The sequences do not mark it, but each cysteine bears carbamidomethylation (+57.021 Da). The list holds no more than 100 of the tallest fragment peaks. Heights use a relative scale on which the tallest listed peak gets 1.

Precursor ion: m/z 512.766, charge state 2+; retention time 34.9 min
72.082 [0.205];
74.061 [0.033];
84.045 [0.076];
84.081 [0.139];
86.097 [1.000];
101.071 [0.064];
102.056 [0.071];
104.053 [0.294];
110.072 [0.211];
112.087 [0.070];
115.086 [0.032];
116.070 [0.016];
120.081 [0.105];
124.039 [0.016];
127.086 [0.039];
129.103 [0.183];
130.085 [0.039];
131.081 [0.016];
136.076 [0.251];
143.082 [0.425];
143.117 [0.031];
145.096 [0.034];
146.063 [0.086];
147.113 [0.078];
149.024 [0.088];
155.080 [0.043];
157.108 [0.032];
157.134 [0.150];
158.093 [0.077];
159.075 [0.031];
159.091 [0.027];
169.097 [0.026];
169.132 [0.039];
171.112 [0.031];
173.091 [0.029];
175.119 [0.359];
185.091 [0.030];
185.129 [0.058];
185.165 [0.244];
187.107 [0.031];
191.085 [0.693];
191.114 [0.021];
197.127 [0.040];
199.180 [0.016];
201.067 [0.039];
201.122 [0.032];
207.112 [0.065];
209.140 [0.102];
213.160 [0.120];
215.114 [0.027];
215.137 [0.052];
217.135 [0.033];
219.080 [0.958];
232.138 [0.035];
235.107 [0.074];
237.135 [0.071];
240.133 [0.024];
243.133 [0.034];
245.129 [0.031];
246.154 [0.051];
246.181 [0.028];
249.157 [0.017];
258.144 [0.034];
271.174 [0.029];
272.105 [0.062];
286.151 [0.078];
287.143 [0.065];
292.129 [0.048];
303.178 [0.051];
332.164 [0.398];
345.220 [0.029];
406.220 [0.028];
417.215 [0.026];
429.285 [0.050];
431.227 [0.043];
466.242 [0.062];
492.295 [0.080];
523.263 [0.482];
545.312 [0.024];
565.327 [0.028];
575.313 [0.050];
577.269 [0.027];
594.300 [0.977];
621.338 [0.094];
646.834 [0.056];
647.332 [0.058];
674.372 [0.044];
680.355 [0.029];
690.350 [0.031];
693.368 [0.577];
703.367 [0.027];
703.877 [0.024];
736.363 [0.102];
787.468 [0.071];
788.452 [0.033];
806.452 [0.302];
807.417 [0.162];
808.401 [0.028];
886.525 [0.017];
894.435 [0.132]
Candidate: SMLVAGYAGR - 99%
PTMs: none
Theoretical neutral mass: 1023.5172 Da
Intensity explained: 64%
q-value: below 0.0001
Assigned peaks:
175.119: y1+
232.138: y2+
303.178: y3+
466.242: y4+
523.263: y5+
594.300: y6+
693.368: y7+
806.452: y8+
219.080: b2+
332.164: b3+
157.108: y1-H2O+
158.093: y1-NH3+
215.114: y2-NH3+
286.151: y3-NH3+
577.269: y6-NH3+
201.067: b2-H2O+
191.085: a2+
143.117: int(VA-CO)
171.112: int(VA)
185.165: int(LV-CO)
207.112: int(YA-CO)
213.160: int(LV)
235.107: int(YA)
292.129: int(AGY)
72.082: immonium V
86.097: immonium L/I
104.053: immonium M
112.087: immonium R-NH3
136.076: immonium Y

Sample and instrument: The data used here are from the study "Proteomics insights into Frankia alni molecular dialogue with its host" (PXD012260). The sample was obtained from Frankia alni ACN14a. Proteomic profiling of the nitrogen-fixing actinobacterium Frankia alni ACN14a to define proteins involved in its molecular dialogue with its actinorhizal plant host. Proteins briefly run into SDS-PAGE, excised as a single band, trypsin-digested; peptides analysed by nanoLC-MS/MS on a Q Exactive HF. Sample conditions: strain: ACN14a. Cleaved with trypsin.